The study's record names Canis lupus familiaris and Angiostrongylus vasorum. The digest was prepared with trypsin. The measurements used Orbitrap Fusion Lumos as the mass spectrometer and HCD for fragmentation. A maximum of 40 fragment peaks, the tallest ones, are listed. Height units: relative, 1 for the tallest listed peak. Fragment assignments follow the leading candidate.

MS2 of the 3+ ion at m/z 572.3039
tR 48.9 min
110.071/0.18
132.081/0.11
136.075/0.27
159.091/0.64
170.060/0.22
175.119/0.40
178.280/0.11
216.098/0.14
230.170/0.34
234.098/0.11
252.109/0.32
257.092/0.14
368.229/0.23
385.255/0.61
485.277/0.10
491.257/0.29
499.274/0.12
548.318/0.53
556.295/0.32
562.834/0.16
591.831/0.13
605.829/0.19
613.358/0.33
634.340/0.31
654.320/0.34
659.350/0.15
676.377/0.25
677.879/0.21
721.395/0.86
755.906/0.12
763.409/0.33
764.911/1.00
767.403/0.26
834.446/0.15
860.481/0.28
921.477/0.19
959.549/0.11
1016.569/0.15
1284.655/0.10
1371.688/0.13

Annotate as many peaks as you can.
- y(1) +R, 175.119
- y(4) +SQT, 491.257
- y(5) +Y, 654.320
- y(6) +L, 767.403
- y(7)++ +K(tmt), 562.834
- y(8)++ +T, 613.358
- y(9)++ +E, 677.879
- y(10)++ +S, 721.395
- y(11)++ +S, 764.911
- y(11)-H2O++, 755.906
- internal SQ, 216.098
- immonium Y, 136.075
- immonium W, 159.091
- whole tag, 230.170

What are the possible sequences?
WSSETK(tmt)LYSQTR
Conf.: secure, 99%

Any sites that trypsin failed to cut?
The sequence shows 1: after K6.

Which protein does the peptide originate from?
Complement factor H (CFH, A0A8C0S2A6, Canis lupus), residues 1187 to 1198.

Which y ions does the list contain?
y1, y4, y5, y6, y7, y8, y9, y10 and y11.

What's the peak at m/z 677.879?
Peak m/z 677.879 -> y(9)++: the last 9 residues (ETKLYSQTR), charge 2+.